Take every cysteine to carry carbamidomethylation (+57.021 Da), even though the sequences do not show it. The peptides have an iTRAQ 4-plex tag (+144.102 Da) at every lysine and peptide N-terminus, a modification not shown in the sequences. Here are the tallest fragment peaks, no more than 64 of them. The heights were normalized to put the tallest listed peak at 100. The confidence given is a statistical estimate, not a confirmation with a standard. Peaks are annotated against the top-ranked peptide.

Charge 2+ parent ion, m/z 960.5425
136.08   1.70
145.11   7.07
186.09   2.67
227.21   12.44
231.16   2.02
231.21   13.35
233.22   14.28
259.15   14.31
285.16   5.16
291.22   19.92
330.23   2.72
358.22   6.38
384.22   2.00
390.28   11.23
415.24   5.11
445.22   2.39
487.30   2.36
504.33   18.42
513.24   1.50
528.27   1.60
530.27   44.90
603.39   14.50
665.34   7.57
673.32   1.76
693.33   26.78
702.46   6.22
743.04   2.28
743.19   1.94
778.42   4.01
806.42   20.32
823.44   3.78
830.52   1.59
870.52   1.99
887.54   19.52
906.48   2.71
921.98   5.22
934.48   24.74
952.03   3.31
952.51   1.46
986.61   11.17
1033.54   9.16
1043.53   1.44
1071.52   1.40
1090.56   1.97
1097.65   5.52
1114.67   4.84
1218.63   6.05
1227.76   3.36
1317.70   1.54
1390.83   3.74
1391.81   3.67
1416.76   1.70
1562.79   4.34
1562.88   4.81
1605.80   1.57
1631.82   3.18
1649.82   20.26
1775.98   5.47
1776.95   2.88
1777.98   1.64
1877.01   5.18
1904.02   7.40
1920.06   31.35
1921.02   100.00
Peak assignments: y1 (291.22) | y2 (390.28) | y3 (504.33) | y4 (603.39) | y5 (702.46) | y6 (830.52) | y7 (887.54) | y8 (986.61) | y9 (1114.67) | y10 (1227.76) | y11 (1390.83) | y13 (1562.88) | b1 (259.15) | b2 (358.22) | b3 (415.24) | b4 (530.27) | b5 (693.33) | b6 (806.42) | b7 (934.48) | b8 (1033.54) | b9 (1090.56) | b10 (1218.63) | b11 (1317.70) | b12 (1416.76) | y3-NH3 (487.30) | y7-NH3 (870.52) | y9-NH3 (1097.65) | b4-NH3 (513.24) | a1 (231.16) | a2 (330.23) | a5 (665.34) | a6 (778.42) | a7 (906.48) | p-NH3^2 (952.03) | internal GQ (186.09) | internal QVG (285.16) | internal VGQV (384.22) | Imm-Y (136.08) | intact tag (145.11)
Best match: NVGDYLQVGQVVNVK, almost certain
Elemental formula: C80[13C]6H142N22[15N]2O25
Mass error: -0.8 ppm
Bonds covered: 14 of 14
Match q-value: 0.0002
Protein: Polyribonucleotide nucleotidyltransferase (pnp, Q5F9Q7)
Protein positions: 663-677
Organism: Neisseria gonorrhoeae
Observed mass: 1919.070 Da
Order not fixed by the main ion series: none

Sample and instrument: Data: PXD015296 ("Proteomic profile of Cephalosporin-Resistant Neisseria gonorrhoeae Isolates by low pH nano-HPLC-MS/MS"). The sample under study is from Neisseria gonorrhoeae. Conditions of this sample: material: cells; medium: GC agar; time: 20 h growth; extract: whole-cell lysate, tryptic peptides; itraq channels: reference strain ATCC 49226 (114) and three cephalosporin-resistant clinical isolates (115, 116, 117). For digestion, trypsin was used. The instrument in this experiment was Q Exactive.